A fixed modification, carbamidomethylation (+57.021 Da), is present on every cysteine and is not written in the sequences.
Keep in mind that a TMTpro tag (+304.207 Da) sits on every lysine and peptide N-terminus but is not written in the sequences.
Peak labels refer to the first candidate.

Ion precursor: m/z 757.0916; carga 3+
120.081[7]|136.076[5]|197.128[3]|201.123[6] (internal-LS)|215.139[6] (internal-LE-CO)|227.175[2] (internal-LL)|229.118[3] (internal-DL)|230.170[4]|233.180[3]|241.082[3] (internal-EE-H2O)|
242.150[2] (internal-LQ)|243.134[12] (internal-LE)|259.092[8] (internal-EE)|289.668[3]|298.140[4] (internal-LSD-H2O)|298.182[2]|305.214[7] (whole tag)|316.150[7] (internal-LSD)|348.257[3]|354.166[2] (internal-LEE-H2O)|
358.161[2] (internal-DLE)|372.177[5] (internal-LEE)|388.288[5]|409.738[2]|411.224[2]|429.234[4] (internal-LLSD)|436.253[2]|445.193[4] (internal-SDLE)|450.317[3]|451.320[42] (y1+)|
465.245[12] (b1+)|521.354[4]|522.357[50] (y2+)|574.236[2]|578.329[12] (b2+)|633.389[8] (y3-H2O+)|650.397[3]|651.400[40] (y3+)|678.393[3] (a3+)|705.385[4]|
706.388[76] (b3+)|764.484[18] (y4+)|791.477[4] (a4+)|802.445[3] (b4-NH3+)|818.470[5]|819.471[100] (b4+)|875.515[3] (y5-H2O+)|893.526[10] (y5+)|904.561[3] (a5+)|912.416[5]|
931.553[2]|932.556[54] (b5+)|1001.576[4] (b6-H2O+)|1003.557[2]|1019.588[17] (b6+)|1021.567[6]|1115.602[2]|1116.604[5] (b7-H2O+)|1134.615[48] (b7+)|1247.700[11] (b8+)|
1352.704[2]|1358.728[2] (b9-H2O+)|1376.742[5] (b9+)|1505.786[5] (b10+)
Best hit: CLQLLSDLEELEAK
Posterior probability: 99%
Formula: C87[13C]14H171N19[15N]4O32S
Monoisotopic mass: 2268.2532 Da
Bond coverage: 13 of 13
Organism: Rattus norvegicus
Observed mass: 2268.253 Da
Order taken from the database: none

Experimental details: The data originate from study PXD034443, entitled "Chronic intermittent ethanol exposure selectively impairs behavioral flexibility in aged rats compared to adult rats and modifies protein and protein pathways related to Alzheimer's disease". Taxon: Rattus norvegicus. Recorded for this sample: material: hippocampus; time: aged (70 weeks old at start); tmt mix: ethanol gavage and water gavage rats; fraction: 1. Protein digestion was performed with trypsin. Which instrument? Q Exactive HF.